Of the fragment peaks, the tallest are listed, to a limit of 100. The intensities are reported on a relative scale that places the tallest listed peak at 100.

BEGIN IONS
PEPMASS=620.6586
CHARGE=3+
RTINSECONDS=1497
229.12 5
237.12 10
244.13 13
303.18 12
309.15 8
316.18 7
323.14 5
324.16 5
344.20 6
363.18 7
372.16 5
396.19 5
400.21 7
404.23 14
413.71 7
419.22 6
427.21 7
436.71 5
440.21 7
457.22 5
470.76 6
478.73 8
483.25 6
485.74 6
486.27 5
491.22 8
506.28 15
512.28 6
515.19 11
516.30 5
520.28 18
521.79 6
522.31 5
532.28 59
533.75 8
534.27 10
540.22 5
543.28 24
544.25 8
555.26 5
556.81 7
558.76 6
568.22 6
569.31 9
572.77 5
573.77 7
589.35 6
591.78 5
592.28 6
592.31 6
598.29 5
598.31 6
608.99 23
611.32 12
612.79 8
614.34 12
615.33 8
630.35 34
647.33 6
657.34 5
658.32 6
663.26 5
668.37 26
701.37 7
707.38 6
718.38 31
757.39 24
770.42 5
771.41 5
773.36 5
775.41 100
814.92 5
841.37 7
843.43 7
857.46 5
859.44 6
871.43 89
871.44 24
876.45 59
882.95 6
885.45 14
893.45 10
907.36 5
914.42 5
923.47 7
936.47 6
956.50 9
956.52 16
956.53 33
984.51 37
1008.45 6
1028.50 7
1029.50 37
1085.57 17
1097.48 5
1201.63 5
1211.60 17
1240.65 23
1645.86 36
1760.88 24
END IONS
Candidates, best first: {"VDIERGSNLTGSVQTQR": "99%"}
PTMs: none | Monoisotopic mass: 1858.9497 Da | Precursor mass error: +2.3 ppm | Backbone bonds with an ion: 13 of 16 | Protein: Beta-barrel porin type 2 (CCNA_00162, A0A0H3C3X1) | Position in protein: 132-148 | Neutral mass: 1858.954 Da | Stretches of unproven order: I3-E4, R5-S7
Peak identities:
303.18 y2
404.23 y3
532.28 y4
316.18 y5++
718.38 y6
775.41 y7
876.45 y8
1645.86 y15
1760.88 y16
457.22 b4
757.39 b7
871.43 b8
984.51 b9
1085.57 b10
543.28 b10++
843.43 b16++
701.37 y6-NH3
859.44 y8-NH3
486.27 y9-H2O++
814.92 y15-NH3++
427.21 b8-H2O++
534.27 b10-H2O++
1211.60 b12-H2O
956.52 a9
244.13 int GSV

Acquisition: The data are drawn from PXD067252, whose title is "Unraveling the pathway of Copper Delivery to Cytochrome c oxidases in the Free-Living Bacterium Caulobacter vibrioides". The sample material stems from Caulobacter vibrioides NA1000. Experimental condition: strain: NA1000; material: whole cells. Digestion enzyme: trypsin. Source instrument: timsTOF Pro.